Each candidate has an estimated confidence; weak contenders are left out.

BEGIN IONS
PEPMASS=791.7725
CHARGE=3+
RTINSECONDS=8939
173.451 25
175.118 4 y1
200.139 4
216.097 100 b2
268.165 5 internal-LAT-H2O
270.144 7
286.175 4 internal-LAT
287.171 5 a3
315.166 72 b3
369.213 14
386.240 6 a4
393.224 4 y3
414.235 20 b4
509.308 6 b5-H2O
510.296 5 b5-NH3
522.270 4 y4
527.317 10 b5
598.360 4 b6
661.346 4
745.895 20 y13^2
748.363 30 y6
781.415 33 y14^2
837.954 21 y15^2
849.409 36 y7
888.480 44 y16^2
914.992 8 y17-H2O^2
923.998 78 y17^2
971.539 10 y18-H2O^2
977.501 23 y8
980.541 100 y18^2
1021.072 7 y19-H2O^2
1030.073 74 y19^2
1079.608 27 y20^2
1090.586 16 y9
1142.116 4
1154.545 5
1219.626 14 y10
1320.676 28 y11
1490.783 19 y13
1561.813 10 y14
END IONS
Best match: TNVVLATLAGLTELKTPEEFAR
Reliability: 99%
Elemental formula: C106H177N27O34; Monoisotopic mass: 2372.2951 Da; Share of listed intensity explained: 93%; Bond coverage: 17 of 21; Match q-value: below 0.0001; Protein: Small ribosomal subunit protein uS5 (rpsE, C0CVH0); Protein positions: 137-158; Order taken from the database: T1-N2, G10-L11, P17-E18, F20-A21

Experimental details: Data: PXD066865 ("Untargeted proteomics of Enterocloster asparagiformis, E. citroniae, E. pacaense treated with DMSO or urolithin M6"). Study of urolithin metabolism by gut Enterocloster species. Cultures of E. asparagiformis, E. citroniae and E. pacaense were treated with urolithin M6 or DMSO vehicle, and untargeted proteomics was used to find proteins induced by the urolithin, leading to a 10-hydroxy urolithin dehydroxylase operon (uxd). The digesting enzyme was trypsin. Instrument of acquisition: Orbitrap Fusion.